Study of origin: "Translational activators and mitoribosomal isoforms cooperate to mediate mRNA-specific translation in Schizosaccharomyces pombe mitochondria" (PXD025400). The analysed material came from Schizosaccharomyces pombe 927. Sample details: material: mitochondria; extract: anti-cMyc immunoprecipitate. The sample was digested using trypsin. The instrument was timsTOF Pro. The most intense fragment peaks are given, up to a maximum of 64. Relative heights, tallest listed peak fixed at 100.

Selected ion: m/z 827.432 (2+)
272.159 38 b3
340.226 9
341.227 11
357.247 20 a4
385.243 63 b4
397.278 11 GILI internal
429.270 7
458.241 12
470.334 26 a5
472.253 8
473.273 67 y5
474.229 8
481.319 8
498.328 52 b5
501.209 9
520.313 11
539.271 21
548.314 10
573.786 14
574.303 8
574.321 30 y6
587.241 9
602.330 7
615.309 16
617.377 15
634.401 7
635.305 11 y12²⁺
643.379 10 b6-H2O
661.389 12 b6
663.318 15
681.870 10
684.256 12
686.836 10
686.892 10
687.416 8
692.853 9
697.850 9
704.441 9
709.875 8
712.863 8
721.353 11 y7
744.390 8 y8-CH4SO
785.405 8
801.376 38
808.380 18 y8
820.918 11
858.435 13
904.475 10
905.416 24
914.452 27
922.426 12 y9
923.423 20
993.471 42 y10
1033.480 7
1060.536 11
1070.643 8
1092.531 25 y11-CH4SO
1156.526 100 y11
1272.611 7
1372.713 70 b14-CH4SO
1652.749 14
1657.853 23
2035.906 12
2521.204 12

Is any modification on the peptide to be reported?
Yes, specifically oxidation on M10.

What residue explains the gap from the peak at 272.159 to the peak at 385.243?
Observed difference: 113.084. Matching residue: leucine or isoleucine (L/I). Residue mass: 113.084.

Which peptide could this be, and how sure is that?
TGILIYANSM[+15.9949]TPSAAK - confident, 99%

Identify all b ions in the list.
b3, b4, b5 and b6.

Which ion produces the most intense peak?
At m/z 1156.526 the ion is y11, which denotes the last 11 residues (YANSMTPSAAK), charge 1+.

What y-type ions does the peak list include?
y5, y6, y7, y8, y9, y10, y11 and y12.

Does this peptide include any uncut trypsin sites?
Missed sites: 0.